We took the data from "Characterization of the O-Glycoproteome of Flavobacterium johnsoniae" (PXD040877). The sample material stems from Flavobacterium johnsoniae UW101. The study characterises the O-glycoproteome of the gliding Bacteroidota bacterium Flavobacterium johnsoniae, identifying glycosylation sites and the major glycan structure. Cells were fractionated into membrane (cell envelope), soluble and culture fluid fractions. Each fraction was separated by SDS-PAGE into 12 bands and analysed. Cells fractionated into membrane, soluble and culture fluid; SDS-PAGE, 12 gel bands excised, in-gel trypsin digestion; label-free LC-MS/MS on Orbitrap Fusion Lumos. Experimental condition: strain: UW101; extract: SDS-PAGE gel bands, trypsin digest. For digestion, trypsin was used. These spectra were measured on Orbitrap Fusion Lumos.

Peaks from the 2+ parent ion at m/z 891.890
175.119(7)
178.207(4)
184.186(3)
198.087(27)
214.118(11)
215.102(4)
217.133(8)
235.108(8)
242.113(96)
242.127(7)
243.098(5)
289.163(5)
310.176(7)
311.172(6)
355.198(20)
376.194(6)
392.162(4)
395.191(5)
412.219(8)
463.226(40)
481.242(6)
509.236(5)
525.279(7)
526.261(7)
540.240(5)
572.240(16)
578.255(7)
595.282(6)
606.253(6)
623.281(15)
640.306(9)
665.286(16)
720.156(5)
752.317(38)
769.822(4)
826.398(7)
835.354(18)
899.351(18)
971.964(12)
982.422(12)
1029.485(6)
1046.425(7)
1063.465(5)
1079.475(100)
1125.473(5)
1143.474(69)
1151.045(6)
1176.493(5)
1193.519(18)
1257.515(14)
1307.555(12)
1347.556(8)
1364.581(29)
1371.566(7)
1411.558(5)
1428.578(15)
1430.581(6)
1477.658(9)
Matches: {"(+26.02)-TNIGNNPFM(+15.99)SSDSSNR": "fair, 65%"}
Precursor neutral mass: 1781.765 Da
Interpreted peaks:
175.119	y_1
289.163	y_2
376.194	y_3
463.226	y_4
578.255	y_5
665.286	y_6
752.317	y_7
899.351	y_8
1046.425	y_9
1143.474	y_10
572.240	y_10^2
1257.515	y_11
1371.566	y_12
1428.578	y_13
242.113	b_2
355.198	b_3
412.219	b_4
526.261	b_5
640.306	b_6
835.354	y_8-64
982.422	y_9-64
1079.475	y_10-64
1125.473	y_10-18
540.240	y_10-64^2
1193.519	y_11-64
1307.555	y_12-64
1364.581	y_13-64
1411.558	y_13-17
1477.658	y_14-64
395.191	b_4-17
509.236	b_5-17
623.281	b_6-17
214.118	a_2
392.162	internal PFM(+15.99)